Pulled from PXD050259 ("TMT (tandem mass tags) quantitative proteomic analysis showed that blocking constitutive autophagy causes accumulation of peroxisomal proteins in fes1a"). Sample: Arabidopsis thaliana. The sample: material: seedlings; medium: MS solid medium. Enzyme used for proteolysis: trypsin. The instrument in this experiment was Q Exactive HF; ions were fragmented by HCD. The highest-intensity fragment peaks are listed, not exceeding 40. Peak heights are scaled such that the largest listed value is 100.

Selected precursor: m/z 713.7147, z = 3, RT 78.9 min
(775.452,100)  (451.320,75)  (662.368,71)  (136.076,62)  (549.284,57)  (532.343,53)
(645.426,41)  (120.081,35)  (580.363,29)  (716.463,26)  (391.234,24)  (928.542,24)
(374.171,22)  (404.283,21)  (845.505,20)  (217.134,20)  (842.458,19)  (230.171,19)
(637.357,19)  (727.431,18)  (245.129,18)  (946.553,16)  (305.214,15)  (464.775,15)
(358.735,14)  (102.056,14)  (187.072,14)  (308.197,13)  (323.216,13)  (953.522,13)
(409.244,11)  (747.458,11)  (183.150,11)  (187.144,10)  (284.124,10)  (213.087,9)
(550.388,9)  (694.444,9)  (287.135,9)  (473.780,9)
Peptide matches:
#1 [TMTpro]-VQLAETYLSQAALGDANA (prob. 0.90)
Mods: a TMTpro tag on the N-terminus; Precursor mass error: +2.0 ppm; Share of listed intensity explained: 31%; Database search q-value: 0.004; Observed mass: 2138.122 Da; Peptide ends: one end was not made by the enzyme
Peak identities:
* 136.076 = immonium Y
* 532.343 = b2
* 645.426 = b3
* 716.463 = b4
* 928.542 = b6-H2O
* 404.283 = b1
* 845.505 = b5
* 946.553 = b6
* 305.214 = whole tag
* 102.056 = immonium E
* 187.072 = y2-NH3
* 287.135 = internal-SQA